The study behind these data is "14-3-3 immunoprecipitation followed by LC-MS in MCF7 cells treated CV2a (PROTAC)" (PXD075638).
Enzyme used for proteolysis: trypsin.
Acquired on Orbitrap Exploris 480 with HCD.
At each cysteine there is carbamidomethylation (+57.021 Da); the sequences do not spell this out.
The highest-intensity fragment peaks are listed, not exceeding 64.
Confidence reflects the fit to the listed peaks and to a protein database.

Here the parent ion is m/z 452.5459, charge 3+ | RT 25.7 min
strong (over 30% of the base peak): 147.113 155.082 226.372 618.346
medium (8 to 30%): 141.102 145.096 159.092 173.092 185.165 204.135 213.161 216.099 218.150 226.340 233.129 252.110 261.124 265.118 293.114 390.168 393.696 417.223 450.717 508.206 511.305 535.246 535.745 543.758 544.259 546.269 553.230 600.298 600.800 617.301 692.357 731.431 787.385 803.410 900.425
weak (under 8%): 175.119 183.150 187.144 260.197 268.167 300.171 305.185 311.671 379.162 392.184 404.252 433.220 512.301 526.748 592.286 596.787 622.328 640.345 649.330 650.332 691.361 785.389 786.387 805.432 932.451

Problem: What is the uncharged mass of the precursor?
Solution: 1354.616 Da, from (m/z − 1.00728) × 3.

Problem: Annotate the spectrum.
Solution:
147.113  y1
233.129  a2
260.197  y2
261.124  b2
311.671  y6-H2O++
393.696  y7-NH3++
511.305  y5
553.230  b4
596.787  y10++
622.328  y6-H2O
640.345  y6
785.389  y7-H2O
786.387  y7-NH3
803.410  y7
932.451  y8

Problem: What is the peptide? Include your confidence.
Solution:
1. YPYEYEGGHIK: 99%
Probable co-eluting peptide: SQYEVMAEQNR, charge 3, m/z 452.21; its peaks: y1 175.119, b2 216.099, b3 379.162, y3 417.223, b4 508.206, y4 546.269, y5 617.301